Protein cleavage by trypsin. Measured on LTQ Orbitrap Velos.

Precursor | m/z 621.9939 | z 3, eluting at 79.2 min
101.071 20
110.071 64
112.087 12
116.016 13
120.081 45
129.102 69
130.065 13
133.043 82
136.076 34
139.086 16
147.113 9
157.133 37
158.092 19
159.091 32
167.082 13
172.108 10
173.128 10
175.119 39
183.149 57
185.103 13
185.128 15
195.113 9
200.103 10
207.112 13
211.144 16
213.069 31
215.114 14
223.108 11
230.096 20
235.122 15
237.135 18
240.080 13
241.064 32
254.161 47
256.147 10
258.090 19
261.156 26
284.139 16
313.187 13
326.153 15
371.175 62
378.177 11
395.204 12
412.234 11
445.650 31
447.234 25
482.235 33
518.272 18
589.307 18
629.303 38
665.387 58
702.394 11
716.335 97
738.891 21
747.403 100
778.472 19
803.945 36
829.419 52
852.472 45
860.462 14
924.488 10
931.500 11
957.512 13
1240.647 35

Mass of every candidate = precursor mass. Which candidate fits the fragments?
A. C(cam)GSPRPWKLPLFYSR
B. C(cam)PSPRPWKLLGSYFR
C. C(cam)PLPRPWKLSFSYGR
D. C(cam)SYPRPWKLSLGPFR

Candidate C. Matched b and y ions stand at 2 for A, 5 for B, 13 for C and 2 for D.

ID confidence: confident, 99%
Ion assignments: 112.087 is imm(R-NH3), 120.081 is imm(F), 133.043 is a1, 136.076 is imm(Y), 158.092 is y1-NH3, 159.091 is imm(W), 175.119 is y1, 183.149 is internal PL-CO, 211.144 is internal PL, 215.114 is y2-NH3, 230.096 is a2, 240.080 is b2-H2O, 254.161 is internal PR, 258.090 is b2, 284.139 is internal PW, 371.175 is b3, 378.177 is y3-NH3, 395.204 is y3, 412.234 is internal PWK, 482.235 is y4, 629.303 is y5, 665.387 is internal PRPWK, 716.335 is y6, 738.891 is y12-NH3(2+), 747.403 is y12(2+), 778.472 is internal PRPWKL, 803.945 is y13(2+), 829.419 is y7, 852.472 is y14(2+), 957.512 is y8, 1240.647 is y10